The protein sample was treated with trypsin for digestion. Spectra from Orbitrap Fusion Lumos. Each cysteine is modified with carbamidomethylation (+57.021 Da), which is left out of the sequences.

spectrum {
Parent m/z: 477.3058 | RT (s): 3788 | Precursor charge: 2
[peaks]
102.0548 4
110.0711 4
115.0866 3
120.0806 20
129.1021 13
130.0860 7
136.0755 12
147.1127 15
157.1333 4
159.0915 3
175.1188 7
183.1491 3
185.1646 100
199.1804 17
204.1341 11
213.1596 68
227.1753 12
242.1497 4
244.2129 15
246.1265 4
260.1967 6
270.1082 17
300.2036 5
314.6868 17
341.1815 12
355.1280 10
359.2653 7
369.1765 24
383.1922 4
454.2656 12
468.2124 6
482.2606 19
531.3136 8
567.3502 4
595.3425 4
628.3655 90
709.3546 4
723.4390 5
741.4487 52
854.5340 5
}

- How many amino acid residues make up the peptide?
  9 residues.

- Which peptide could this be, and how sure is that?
  VILPGDVLK
Probability correct: 0.99

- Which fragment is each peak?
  {"y1-H2O+": 129.1021, "y1-NH3+": 130.0860, "y1+": 147.1127, "a2+": 185.1646, "int. IL-CO": 199.1804, "b2+": 213.1596, "int. IL": 227.1753, "y2+": 260.1967, "int. PGD": 270.1082, "y6++": 314.6868, "y3+": 359.2653, "int. PGDV": 369.1765, "int. LPGD": 383.1922, "int. PGDVL": 482.2606, "y5+": 531.3136, "a6+": 567.3502, "b6+": 595.3425, "y6+": 628.3655, "y7-H2O+": 723.4390, "y7+": 741.4487, "y8+": 854.5340}

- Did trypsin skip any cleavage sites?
  No, none.

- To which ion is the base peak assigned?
  Ion a2+ is the peak at m/z 185.1646: the first 2 residues (VI), charge 1+, minus CO.

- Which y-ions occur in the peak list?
  y1, y2, y3, y5, y6, y7 and y8.

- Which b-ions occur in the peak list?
  b2 and b6.